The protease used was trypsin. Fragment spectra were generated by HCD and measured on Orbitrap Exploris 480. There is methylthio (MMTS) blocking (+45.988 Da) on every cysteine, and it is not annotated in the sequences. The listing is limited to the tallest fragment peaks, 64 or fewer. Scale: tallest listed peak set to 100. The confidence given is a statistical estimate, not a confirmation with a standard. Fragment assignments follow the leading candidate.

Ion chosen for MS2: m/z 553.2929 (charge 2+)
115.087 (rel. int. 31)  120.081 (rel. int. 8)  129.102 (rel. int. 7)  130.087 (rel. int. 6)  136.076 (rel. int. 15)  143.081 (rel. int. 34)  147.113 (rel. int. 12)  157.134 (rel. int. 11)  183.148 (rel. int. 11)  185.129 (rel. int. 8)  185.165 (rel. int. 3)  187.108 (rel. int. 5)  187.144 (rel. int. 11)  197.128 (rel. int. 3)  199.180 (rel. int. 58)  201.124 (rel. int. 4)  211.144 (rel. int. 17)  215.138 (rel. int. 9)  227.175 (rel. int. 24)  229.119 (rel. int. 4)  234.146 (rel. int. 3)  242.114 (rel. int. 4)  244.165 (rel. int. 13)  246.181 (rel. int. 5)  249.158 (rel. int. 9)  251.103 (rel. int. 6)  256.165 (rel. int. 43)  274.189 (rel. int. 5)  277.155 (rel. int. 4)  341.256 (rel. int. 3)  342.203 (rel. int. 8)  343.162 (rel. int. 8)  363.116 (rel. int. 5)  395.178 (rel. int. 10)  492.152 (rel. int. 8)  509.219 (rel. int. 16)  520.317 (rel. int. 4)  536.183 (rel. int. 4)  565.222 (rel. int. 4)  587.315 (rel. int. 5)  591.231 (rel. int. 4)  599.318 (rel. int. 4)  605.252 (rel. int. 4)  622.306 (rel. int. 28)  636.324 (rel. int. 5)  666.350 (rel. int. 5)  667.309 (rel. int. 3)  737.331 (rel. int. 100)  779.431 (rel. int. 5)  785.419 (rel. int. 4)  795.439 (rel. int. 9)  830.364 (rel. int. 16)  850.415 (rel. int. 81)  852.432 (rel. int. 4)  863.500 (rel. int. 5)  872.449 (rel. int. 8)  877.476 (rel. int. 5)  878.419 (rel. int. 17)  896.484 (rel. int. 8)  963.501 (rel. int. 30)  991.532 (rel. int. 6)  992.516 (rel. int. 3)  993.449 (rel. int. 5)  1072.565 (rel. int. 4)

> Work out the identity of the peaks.
115.087 a2, 129.102 y1-18, 130.087 y1-17, 143.081 b2, 147.113 y1, 157.134 int. AL-28, 185.129 int. AL, 199.180 int. LL-28, 201.124 int. LD-28, 227.175 int. LL, 229.119 int. LD, 246.181 y2, 256.165 b3, 342.203 int. LLD, 343.162 int. DIN, 363.116 int. NCV, 395.178 y3, 509.219 y4, 622.306 y5, 737.331 y6, 850.415 y7, 963.501 y8

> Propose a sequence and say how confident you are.
1) AALLDINCVK (0.99)
Probably mixed in: GTTIITSLSSVLHDSK (3+), giving 234.146 y2, 599.318 y5, 785.419 y7, 872.449 y8, 1072.565 y10